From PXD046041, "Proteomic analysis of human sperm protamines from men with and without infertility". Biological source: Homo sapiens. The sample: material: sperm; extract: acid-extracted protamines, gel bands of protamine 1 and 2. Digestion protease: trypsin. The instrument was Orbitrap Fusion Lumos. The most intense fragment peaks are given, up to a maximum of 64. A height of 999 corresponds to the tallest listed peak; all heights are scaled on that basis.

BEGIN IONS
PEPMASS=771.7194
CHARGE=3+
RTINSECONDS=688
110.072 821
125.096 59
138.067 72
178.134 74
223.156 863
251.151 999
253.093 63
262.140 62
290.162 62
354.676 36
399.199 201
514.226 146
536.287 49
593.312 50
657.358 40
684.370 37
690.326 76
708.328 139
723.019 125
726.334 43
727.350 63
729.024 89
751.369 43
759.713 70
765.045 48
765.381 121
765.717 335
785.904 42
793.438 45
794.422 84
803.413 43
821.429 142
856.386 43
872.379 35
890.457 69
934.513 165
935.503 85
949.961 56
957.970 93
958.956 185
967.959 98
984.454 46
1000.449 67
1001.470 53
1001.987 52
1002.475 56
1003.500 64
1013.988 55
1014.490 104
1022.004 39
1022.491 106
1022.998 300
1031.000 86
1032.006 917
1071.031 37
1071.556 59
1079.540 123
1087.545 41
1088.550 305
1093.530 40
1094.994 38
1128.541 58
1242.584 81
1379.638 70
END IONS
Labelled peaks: -
First choice: none found